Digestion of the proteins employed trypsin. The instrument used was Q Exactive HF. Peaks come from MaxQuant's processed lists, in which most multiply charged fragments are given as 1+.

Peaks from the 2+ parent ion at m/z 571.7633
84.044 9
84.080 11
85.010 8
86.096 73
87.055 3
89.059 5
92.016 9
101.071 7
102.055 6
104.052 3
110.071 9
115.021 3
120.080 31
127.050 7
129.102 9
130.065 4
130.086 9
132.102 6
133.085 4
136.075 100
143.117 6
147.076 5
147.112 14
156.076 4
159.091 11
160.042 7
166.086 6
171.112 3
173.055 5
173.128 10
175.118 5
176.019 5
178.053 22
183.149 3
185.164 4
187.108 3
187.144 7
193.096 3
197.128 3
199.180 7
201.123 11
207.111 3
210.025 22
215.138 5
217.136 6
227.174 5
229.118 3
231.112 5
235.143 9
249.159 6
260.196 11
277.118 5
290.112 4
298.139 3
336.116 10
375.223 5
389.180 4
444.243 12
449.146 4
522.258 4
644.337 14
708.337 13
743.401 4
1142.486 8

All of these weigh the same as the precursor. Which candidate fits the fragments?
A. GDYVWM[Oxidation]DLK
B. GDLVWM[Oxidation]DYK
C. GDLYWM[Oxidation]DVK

A - GDYVWM[Oxidation]DLK. Matched b and y ions by option: 7 for A, 2 for B and 2 for C.

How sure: near certain, 99%
Assignments: 136.075 is Y immonium; 86.096 is L/I immonium; 147.112 is y1; 644.337 is y5-CH4SO; 708.337 is y5; 159.091 is W immonium; 201.123 is internal DL-CO; 84.080 is K-NH3 immonium; 260.196 is y2; 336.116 is b3; 129.102 is y1-H2O; 130.086 is y1-NH3; 375.223 is y3; 173.055 is b2; 522.258 is y4; 449.146 is internal WM[Oxidation]D; 104.052 is M immonium; 229.118 is internal DL